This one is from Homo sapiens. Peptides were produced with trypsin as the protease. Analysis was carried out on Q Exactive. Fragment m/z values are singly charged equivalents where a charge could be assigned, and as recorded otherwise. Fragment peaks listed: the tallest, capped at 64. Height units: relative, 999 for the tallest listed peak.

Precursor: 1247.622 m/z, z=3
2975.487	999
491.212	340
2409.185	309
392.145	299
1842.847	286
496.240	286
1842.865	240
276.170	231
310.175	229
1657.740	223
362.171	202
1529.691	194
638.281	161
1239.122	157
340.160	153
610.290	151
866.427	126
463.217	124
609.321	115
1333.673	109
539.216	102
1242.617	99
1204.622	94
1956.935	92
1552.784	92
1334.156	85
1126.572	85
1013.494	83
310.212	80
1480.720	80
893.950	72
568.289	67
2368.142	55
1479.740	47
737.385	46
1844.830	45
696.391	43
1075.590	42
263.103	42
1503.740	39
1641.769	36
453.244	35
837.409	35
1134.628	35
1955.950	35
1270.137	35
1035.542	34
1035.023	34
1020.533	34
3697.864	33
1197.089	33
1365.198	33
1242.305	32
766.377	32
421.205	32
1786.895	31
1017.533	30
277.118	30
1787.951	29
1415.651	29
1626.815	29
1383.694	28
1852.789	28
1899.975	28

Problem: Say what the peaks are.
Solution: 310.18 y2 +YK, 496.24 y4 +GE, 609.32 y5 +L, 737.39 y6 +Q, 866.43 y7 +E, 1013.49 y8 +F, 1126.57 y9 +L, 1415.65 y11 +C[Carbamidomethyl]E, 1529.69 y12 +N, 1657.74 y13 +Q, 1842.87 y14 +K[Carbamidomethyl], 1955.95 y15 +I, 1035.02 y16++ +L, 2975.49 y24, 362.17 b3 +VFD, 491.21 b4 +E, 638.28 b5 +F, 766.38 b6 +K, 1075.59 b9 +PLV, 1204.62 b10 +E, 1333.67 b11 +E, 421.21 y3-H2O, 1479.74 y24-NH3++, 463.22 a4, 610.29 a5, 263.10 int(FD), 276.17 int(FK), 277.12 int(EF), 310.21 int(PLV), 340.16 int(PQN), 392.15 int(FDE), 453.24 int(PQNL), 539.22 int(FDEF)

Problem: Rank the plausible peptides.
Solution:
1) VFDEFKPLVEEPQNLIK[Carbamidomethyl]QNC[Carbamidomethyl]ELFEQLGEYK: fairly high, 90%

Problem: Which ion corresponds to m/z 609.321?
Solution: m/z 609.321 is identified as y5, representing the last 5 residues (LGEYK), charge 1+.

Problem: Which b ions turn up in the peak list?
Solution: b3, b4, b5, b6, b9, b10 and b11.

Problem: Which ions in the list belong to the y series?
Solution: y2, y4, y5, y6, y7, y8, y9, y11, y12, y13, y14, y15, y16 and y24.